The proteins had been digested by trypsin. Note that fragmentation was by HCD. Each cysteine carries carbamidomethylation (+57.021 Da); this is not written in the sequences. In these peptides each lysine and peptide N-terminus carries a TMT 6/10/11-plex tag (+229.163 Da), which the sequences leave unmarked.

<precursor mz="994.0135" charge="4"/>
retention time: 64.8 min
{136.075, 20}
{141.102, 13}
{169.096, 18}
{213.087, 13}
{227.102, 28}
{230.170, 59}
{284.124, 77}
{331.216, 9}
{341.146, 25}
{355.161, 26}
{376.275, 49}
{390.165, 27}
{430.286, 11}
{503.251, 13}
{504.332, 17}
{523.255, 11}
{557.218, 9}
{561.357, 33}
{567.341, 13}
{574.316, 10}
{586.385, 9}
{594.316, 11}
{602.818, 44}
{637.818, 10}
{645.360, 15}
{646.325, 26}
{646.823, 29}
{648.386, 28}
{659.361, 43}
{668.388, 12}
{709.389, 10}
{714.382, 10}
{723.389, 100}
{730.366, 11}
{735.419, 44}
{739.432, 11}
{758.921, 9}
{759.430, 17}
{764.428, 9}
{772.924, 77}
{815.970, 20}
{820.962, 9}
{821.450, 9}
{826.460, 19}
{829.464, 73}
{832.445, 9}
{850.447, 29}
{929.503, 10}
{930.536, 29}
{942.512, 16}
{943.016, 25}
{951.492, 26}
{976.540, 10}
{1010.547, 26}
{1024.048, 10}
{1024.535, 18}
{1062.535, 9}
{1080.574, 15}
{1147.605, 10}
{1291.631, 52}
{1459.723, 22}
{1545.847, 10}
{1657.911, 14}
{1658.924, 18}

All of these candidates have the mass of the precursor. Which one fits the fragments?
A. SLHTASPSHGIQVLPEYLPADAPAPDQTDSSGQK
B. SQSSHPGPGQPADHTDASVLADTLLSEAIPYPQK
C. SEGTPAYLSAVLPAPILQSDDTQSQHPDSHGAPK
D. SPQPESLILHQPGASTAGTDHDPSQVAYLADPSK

A - SLHTASPSHGIQVLPEYLPADAPAPDQTDSSGQK.

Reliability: 0.99
Fragment matches: b12++ at 723.389 | b13++ at 772.924 | int. PAD at 284.124 | b14++ at 829.464 | whole tag at 230.170 | y10 at 1291.631 | y1 at 376.275 | y5 at 735.419 | b10++ at 602.818 | b11++ at 659.361 | y3 at 561.357 | y10++ isotope at 646.823 | y6 at 850.447 | int. PE at 227.102 | y4 at 648.386 | int. PEY at 390.165 | int. PADA at 355.161 | y10++ at 646.325 | y7 at 951.492 | b8 at 1010.547 | b16++ isotope at 943.016 | int. PDQ at 341.146 | y12 at 1459.723 | immonium Y at 136.075 | b6 at 826.460 | int. PA at 169.096 | b14 isotope at 1658.924 | y2 at 504.332 | b16++ at 942.512 | b18++ at 1080.574 | b14 at 1657.911 | int. LPEY at 503.251 | int. PA-CO at 141.102 | int. PD at 213.087 | b3 at 567.341 | b4 at 668.388 | y12++ at 730.366 | b2 at 430.286 | b5 at 739.432 | b17++ at 1024.048 | b12-H2O++ at 714.382 | b9 at 1147.605 | y6-H2O at 832.445 | int. PDQTD at 557.218 | y8-NH3 at 1062.535 | b14-NH3++ at 820.962